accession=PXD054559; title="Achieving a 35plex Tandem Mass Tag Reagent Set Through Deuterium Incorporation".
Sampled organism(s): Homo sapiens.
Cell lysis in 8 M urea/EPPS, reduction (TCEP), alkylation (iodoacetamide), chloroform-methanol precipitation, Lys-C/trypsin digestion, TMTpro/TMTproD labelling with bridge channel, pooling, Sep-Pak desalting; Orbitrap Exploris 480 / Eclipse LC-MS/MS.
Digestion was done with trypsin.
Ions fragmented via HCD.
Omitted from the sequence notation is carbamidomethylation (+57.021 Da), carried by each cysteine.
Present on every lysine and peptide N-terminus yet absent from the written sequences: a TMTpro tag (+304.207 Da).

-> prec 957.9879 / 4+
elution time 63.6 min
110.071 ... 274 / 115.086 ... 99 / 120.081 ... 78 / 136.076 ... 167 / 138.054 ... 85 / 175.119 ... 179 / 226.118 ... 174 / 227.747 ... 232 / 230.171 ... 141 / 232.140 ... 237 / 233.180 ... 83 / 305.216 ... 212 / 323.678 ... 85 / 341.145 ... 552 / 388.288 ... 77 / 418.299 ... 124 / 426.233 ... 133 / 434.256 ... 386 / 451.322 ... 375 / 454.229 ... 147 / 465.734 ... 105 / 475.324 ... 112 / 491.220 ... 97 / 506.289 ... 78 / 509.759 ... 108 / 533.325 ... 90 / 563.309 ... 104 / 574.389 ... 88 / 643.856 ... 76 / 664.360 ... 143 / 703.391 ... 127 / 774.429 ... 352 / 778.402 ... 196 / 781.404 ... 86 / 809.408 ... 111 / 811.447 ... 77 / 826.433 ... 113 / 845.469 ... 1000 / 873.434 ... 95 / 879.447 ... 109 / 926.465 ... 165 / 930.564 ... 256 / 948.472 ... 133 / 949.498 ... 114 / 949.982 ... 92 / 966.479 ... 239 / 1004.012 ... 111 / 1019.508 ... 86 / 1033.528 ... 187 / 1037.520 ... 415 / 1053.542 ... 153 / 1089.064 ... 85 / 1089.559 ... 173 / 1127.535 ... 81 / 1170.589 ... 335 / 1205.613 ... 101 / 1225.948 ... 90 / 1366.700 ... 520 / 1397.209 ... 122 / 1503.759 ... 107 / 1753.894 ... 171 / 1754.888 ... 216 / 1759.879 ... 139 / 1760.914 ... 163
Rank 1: SNGTNTSAPQDIYAVNGIAFHPVHGTLATVGSDGR (90%)
Molecular formula: C159[13C]7H259N47[15N]2O55 | Share of listed intensity explained: 40% | Cleavages seen: 14 of 34 | Measured neutral mass: 3827.922 Da | Order not shown by the fragments: S1-N2, P9-F20, P22-V23, G25-V30, G31-D33
Peaks accounted for: H immonium 110.071, F immonium 120.081, Y immonium 136.076, y1 175.119, y2 232.140, cleaved tag 305.216, internal PQD 341.145, internal PQDI 454.229, y5 491.220, b2 506.289, b3 563.309, b4 664.360, b5 778.402, b6 879.447, b7-H2O 948.472, b7 966.479, b8-H2O 1019.508, y11 1033.528, b8 1037.520, y12 1170.589, y14 1366.700, y15 1503.759